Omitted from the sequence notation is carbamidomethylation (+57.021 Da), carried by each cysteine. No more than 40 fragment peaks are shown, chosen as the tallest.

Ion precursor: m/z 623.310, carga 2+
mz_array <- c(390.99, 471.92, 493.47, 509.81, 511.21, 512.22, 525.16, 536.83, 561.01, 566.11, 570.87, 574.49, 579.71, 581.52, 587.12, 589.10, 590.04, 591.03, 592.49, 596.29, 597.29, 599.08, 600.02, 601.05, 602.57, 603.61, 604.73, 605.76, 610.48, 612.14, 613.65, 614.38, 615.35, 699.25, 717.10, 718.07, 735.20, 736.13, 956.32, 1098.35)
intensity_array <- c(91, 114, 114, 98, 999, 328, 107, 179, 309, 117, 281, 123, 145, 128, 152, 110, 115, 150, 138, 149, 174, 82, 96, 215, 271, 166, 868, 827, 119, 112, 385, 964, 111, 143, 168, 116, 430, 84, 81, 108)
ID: CETSSAVPPLGK 90%
Intensity explained: 34% | Bonds covered: 4 of 11 | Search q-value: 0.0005 | Protein: Uncharacterized protein (PIBRA_LOCUS9956, A0A9P0TRI4) | Residues: 211-222 | Measured neutral mass: 1244.605 Da
Identified fragments: 390.99 -> b3; 511.21 -> y5; 512.22 -> y5 iso1; 610.48 -> y6; 614.38 -> precursor-H2O++; 717.10 -> b7-H2O; 735.20 -> b7; 736.13 -> b7 iso1; 956.32 -> y10

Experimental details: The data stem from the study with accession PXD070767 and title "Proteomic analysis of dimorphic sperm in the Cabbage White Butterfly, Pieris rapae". The biological material was derived from Pieris rapae rapae. Conditions of this sample: health: wild-caught adult male. enzyme=trypsin. Setup: Orbitrap Fusion Lumos, CID. Fragments were measured at unit resolution, so match them within 0.5 m/z.